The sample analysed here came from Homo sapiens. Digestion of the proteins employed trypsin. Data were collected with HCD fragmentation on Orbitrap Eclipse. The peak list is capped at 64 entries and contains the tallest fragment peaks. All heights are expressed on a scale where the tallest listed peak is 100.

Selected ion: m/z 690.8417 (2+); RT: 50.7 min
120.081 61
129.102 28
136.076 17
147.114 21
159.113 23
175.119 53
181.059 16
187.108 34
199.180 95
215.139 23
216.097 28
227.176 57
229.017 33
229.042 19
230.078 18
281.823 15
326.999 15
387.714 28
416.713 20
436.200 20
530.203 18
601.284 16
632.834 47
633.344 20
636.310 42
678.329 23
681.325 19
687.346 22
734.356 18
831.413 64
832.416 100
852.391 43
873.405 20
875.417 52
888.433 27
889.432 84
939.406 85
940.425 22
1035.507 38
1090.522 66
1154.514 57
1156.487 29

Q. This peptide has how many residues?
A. 12 amino acid residues.

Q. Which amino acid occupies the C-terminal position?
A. It is arginine (R).

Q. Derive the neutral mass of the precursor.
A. The expression (m/z − 1.00728) × 2 evaluates to 1379.669 Da.

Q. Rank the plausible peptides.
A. ILSQSTDSLNM(ox)R (99%)

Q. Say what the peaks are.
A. y1 = 175.119 | y3 = 436.200 | y5 = 636.310 | y7 = 852.391 | y8 = 939.406 | y10 = 1154.514 | b2 = 227.176 | b8 = 832.416 | y6-CH4SO = 687.346 | a2 = 199.180